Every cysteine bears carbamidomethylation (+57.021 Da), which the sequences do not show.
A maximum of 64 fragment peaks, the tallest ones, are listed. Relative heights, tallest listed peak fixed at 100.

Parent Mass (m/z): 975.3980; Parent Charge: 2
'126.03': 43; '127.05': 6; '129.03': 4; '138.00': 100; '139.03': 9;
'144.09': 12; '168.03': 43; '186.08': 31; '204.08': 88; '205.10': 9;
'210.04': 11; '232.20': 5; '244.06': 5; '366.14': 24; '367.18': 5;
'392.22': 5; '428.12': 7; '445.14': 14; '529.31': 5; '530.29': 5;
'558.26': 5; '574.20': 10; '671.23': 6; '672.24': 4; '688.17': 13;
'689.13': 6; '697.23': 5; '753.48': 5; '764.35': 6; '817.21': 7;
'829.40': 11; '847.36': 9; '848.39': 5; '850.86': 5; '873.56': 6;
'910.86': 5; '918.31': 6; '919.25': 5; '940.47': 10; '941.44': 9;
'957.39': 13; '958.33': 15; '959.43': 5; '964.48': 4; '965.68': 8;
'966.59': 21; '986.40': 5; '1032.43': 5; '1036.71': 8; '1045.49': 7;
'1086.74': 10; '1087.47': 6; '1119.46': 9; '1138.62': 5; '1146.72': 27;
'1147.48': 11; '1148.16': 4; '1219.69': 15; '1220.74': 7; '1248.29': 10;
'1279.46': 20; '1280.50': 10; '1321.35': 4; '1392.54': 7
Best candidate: NSQDIICSNAGTCHCGR, 90%
Modified residues: only the fixed ones | Chemical formula: C73H120N28O29S3 | Calculated mass: 1948.7938 Da | Precursor mass error: -6.3 ppm | Bonds covered: 8 of 16 | Organism: Homo sapiens | Neutral mass: 1948.781 Da
Ion assignments:
'126.03': 43 unknown; '127.05': 6 unknown; '129.03': 4 unknown; '138.00': 100 unknown; '139.03': 9 unknown;
'144.09': 12 unknown; '168.03': 43 unknown; '186.08': 31 unknown; '204.08': 88 unknown; '205.10': 9 unknown;
'210.04': 11 unknown; '232.20': 5 y2; '244.06': 5 unknown; '366.14': 24 unknown; '367.18': 5 unknown;
'392.22': 5 y3; '428.12': 7 b4-NH3; '445.14': 14 b4; '529.31': 5 y4; '530.29': 5 unknown;
'558.26': 5 b5; '574.20': 10 unknown; '671.23': 6 unknown; '672.24': 4 unknown; '688.17': 13 unknown;
'689.13': 6 unknown; '697.23': 5 unknown; '753.48': 5 y13^2; '764.35': 6 unknown; '817.21': 7 unknown;
'829.40': 11 y7-H2O; '847.36': 9 y7; '848.39': 5 y7 iso1; '850.86': 5 unknown; '873.56': 6 unknown;
'910.86': 5 unknown; '918.31': 6 unknown; '919.25': 5 unknown; '940.47': 10 unknown; '941.44': 9 unknown;
'957.39': 13 unknown; '958.33': 15 unknown; '959.43': 5 unknown; '964.48': 4 unknown; '965.68': 8 unknown;
'966.59': 21 precursor-H2O^2; '986.40': 5 unknown; '1032.43': 5 unknown; '1036.71': 8 unknown; '1045.49': 7 unknown;
'1086.74': 10 unknown; '1087.47': 6 unknown; '1119.46': 9 y10; '1138.62': 5 unknown; '1146.72': 27 unknown;
'1147.48': 11 unknown; '1148.16': 4 unknown; '1219.69': 15 unknown; '1220.74': 7 unknown; '1248.29': 10 unknown;
'1279.46': 20 y11; '1280.50': 10 y11 iso1; '1321.35': 4 unknown; '1392.54': 7 y12

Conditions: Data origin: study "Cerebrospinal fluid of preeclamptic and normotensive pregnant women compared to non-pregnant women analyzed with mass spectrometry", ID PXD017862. Sample organism: Homo sapiens. The study asks whether pregnancy-related proteins in cerebrospinal fluid are associated with preeclampsia. CSF collected at spinal anesthesia from preeclamptic women, normotensive pregnant women and non-pregnant women was compared by label-free proteomics. Sample conditions: material: cerebrospinal fluid; clinical group: non-pregnant. The proteins had been digested by trypsin. The fragmentation method was HCD, and the measurements were made on Orbitrap Fusion Lumos. Low-resolution MS/MS; allow 0.5 m/z on fragment masses.